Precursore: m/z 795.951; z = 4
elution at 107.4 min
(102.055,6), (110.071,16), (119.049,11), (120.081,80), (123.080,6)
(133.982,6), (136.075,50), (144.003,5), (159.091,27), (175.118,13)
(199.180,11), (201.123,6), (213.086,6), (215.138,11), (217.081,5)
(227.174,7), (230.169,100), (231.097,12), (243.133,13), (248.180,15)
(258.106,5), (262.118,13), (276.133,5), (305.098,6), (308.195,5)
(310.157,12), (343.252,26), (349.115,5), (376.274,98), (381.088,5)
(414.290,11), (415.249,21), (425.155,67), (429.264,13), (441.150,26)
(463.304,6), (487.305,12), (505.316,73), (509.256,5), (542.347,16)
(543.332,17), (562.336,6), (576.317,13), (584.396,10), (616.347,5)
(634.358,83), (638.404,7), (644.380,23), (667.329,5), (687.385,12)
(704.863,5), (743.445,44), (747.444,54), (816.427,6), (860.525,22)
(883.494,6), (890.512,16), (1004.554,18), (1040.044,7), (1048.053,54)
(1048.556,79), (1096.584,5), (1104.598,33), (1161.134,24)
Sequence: [+229.1629]-LAETVFNFQEK[+229.1629]VDDLLIIEEK[+229.1629]
Chance of being right: 0.99
Not ruled out: nothing close
Elemental formula: C138[13C]12H241N28[15N]3O43 | Explained intensity: 71% | Bonds covered: 15 of 20 | Protein match: Cytoplasmic dynein 1 heavy chain 1 (Dync1h1, Q9JHU4) | Protein positions: 834-854 | Precursor neutral mass: 3179.775 Da
Fragment matches: 230.169 cleaved tag; 376.274 y1; 634.358 y3; 120.081 imm F; 1048.556 b14^2+i; 505.316 y2; 1048.053 b14^2; 747.444 y4; 743.445 b5; 1104.598 b15^2; 343.252 b1; 1161.134 b16^2; 644.380 b4; 860.525 y5; 1004.554 b7; 543.332 b3; 890.512 b6; 243.133 int(IE); 262.118 int(FN); 231.097 int(ET); 487.305 y6^2; 687.385 int(K[+229.1629]VDD); 215.138 int(IE-28); 414.290 b2; 199.180 int(LL-28); 227.174 int(LL); 883.494 b11^2; 213.086 int(ET-18); 201.123 int(TV); 102.055 imm E; 616.347 y3-18; 276.133 int(FQ); 258.106 int(QE)

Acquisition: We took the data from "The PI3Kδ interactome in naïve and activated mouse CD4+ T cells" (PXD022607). The sample material stems from Mus musculus. Affinity purification of biotin-tagged PI3K p110δ from primary mouse CD4+ T cells, compared with control purifications from BirA-only mice, identifies the p110δ interactome. Purifications from unstimulated and TCR-stimulated cells were compared, and the interactome of naïve CD4+ T cells was compared with that of IL-2-expanded T cell blasts. Three independent experiments were TMT10plex-labelled and pooled. Experimental condition: material: CD4+ T cell blasts; extract: streptavidin affinity purification; mixed: p110δ-AviTag vs control pull-down, unstimulated vs TCR-stimulated. Digestion enzyme: trypsin. The fragmentation method was HCD, and the measurements were made on Q Exactive Plus.